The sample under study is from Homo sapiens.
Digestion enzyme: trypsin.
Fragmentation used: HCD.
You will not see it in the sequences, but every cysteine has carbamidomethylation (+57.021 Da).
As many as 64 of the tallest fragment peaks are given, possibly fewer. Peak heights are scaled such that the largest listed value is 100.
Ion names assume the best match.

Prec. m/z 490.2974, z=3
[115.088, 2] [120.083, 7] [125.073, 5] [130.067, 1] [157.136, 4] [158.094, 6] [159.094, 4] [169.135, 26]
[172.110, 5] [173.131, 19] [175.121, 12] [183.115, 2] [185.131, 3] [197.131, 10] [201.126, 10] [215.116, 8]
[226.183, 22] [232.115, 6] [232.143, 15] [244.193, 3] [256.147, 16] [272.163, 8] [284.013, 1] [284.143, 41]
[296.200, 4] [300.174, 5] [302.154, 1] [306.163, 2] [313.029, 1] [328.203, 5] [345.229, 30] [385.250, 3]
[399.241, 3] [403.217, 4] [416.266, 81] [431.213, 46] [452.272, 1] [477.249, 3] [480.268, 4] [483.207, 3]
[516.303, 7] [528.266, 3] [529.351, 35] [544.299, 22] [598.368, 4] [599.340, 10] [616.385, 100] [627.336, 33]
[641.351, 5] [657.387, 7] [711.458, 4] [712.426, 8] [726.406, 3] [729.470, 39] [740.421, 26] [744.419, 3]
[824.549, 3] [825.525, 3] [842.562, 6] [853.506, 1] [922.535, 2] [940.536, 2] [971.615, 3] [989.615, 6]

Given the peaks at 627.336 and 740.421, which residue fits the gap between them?
They sit 113.085 apart, and that matches leucine or isoleucine (L/I) (residue mass 113.084).

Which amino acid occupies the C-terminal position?
Arginine, symbol R.

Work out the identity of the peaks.
175.121: y(1) +R, 232.143: y(2) +G, 345.229: y(3) +L, 416.266: y(4) +A, 529.351: y(5) +L, 616.385: y(6) +S, 729.470: y(7) +L, 842.562: y(8) +L, 197.131: b(2) +PV, 480.268: b(4) +PW, 627.336: b(5) +F, 740.421: b(6) +L, 853.506: b(7) +L, 940.536: b(8) +S, 158.094: y(1)-NH3, 215.116: y(2)-NH3, 328.203: y(3)-NH3, 399.241: y(4)-NH3, 598.368: y(6)-H2O, 711.458: y(7)-H2O, 824.549: y(8)-H2O, 825.525: y(8)-NH3, 971.615: y(9)-H2O, 922.535: b(8)-H2O, 169.135: a(2), 452.272: a(4), 599.340: a(5), 712.426: a(6), 157.136: int. LA-CO, 173.131: int. LS-CO, 183.115: int. LS-H2O, 185.131: int. LA, 201.126: int. LS, 256.147: int. PW-CO, 272.163: int. SLA, 284.143: int. PW, 385.250: int. LSLA, 431.213: int. PWF, 544.299: int. PWFL, 657.387: int. PWFLL, 744.419: int. PWFLLS, 120.083: imm. F, 159.094: imm. W

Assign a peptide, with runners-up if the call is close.
PVPWFLLSLALGR
Posterior probability: 99%

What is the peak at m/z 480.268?
Assignment for m/z 480.268: b(4), i.e. the first 4 residues (PVPW), charge 1+.

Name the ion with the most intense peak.
The ion at m/z 616.385 is y(6), corresponding to the last 6 residues (SLALGR), charge 1+.

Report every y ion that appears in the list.
y1, y2, y3, y4, y5, y6, y7 and y8.